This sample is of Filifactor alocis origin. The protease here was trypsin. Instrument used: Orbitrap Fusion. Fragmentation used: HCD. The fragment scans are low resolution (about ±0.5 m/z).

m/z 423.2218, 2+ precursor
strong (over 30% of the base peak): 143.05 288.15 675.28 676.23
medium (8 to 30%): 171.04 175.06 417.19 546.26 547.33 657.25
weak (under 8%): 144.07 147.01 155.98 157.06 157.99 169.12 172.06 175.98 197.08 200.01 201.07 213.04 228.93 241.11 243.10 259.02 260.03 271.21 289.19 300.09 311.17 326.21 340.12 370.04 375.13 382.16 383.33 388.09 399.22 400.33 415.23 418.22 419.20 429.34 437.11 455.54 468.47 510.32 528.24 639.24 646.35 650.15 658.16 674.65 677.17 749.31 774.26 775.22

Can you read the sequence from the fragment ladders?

At charge 2+, a precursor m/z of 423.2218 gives a neutral mass of 844.429 Da.

y series, read from the C-terminus, beginning at water plus a proton (19.018):
y1 175.06: +156.04 = R
y2 288.15: +113.09 = L/I
y3 417.19: +129.04 = E
y4 546.26: +129.07 = E
y5 675.28: +129.02 = E
y6 774.26: +98.98 = V
Delta mass, final y ion to intact peptide (MH+): 71.18 = A

The spectrum matches AVEEEIR, whose calculated mass is 844.429 Da. The ladders do not distinguish L from I.

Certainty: confident
Fragment matches: a2 (143.05); y1-17 (157.99); b2 (171.04); y1 (175.06); y2-17 (271.21); y2 (288.15); y3-18 (399.22); y3 (417.19); y4-18 (528.24); y4 (546.26); y4 isotope (547.33); y5-18 (657.25); y5 (675.28); y5 isotope (676.23); y6 (774.26); y6 isotope (775.22)